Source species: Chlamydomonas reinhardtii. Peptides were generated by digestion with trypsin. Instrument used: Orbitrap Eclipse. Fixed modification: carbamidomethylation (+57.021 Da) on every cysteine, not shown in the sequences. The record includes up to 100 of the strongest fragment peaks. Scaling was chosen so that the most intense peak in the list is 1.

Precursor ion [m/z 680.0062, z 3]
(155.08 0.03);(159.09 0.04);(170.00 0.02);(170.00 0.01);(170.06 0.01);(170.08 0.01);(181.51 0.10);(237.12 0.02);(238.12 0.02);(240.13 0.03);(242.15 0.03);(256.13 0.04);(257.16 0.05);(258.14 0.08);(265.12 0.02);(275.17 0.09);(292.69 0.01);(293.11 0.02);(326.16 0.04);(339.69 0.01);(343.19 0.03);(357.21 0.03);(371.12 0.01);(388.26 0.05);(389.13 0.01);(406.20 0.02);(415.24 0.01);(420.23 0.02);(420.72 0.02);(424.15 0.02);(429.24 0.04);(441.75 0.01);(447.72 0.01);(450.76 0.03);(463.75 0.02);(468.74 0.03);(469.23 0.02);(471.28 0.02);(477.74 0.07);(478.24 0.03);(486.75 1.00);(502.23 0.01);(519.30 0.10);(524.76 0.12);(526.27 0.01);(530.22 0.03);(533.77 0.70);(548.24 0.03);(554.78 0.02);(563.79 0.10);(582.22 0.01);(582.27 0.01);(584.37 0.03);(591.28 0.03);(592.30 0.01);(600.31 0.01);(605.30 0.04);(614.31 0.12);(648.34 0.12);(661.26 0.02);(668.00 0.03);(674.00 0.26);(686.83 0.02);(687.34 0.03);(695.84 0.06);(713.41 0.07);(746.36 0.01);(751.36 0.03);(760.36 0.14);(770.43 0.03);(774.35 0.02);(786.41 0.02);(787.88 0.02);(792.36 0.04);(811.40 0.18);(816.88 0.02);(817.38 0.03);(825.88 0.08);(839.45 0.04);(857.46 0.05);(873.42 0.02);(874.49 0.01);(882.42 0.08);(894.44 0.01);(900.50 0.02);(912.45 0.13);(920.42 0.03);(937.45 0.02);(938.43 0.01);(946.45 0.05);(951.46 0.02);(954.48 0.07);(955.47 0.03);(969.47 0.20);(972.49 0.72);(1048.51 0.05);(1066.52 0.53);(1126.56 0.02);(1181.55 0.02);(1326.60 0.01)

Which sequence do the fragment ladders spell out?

The precursor at m/z 680.0062, charge 3+, has a neutral mass of 2036.997 Da.

Series: y; read from: C-terminus; start: water plus a proton (19.018):
y2 275.17: +256.15 = a mass that would fit K + Q
y3 388.26: +113.09 = L/I
y4 519.30: +131.04 = M
y5 648.34: +129.04 = E
y6 811.40: +163.06 = Y
y7 912.45: +101.05 = T
y8 969.47: +57.02 = G
y9 1066.52: +97.05 = P
y10 1181.55: +115.03 = D
Step from the last y ion to MH+: 856.45 = unidentified residues

Reading from the N-terminal end, the b series starts at a proton (1.007):
b2 343.19: +342.18 = a mass that would fit R + W
b3 471.28: +128.09 = K
b4 584.37: +113.09 = L/I
b5 713.41: +129.04 = E
b6 770.43: +57.02 = G
b7 857.46: +87.03 = S
b8 972.49: +115.03 = D
b10 1126.56: +154.07 = a mass that would fit G + P

That gives (342.18 Da)KLEGSDPGTYEML(256.15 Da); these steps do not settle the rest. I and L are not distinguished.

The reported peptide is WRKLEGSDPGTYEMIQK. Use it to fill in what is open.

Gap 342.18 -> WR (342.180)
Gap 256.15 -> QK (256.154)
Peptide mass: 2036.999 Da (calculated).

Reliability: very strong
What each peak is:
* 275.17 = y2
* 388.26 = y3
* 519.30 = y4
* 648.34 = y5
* 811.40 = y6
* 406.20 = y6++
* 912.45 = y7
* 969.47 = y8
* 1066.52 = y9
* 533.77 = y9++
* 1181.55 = y10
* 591.28 = y10++
* 343.19 = b2
* 471.28 = b3
* 584.37 = b4
* 292.69 = b4++
* 713.41 = b5
* 357.21 = b5++
* 770.43 = b6
* 857.46 = b7
* 429.24 = b7++
* 972.49 = b8
* 486.75 = b8++
* 1126.56 = b10
* 563.79 = b10++
* 614.31 = b11++
* 695.84 = b12++
* 760.36 = b13++
* 825.88 = b14++
* 882.42 = b15++
* 946.45 = b16++
* 257.16 = y2-H2O
* 258.14 = y2-NH3
* 894.44 = y7-H2O
* 447.72 = y7-H2O++
* 951.46 = y8-H2O
* 1048.51 = y9-H2O
* 524.76 = y9-H2O++
* 582.27 = y10-H2O++
* 326.16 = b2-NH3
* 839.45 = b7-H2O
* 420.23 = b7-H2O++
* 420.72 = b7-NH3++
* 954.48 = b8-H2O
* 955.47 = b8-NH3
* 477.74 = b8-H2O++
* 478.24 = b8-NH3++
* 526.27 = b9-H2O++
* 554.78 = b10-H2O++
* 605.30 = b11-H2O++
* 686.83 = b12-H2O++
* 751.36 = b13-H2O++
* 816.88 = b14-H2O++
* 817.38 = b14-NH3++
* 873.42 = b15-H2O++
* 937.45 = b16-H2O++
* 674.00 = parent-H2O+++
* 155.08 = internal PG
* 237.12 = internal TY-CO
* 238.12 = internal PGT-H2O
* 242.15 = internal IQ
* 256.13 = internal PGT
* 265.12 = internal TY
* 293.11 = internal YE
* 389.13 = internal EGSD
* 424.15 = internal YEM
* 502.23 = internal EMIQ
* 548.24 = internal PGTYE
* 159.09 = imm W
* 687.34 = b12-H2O++ isotope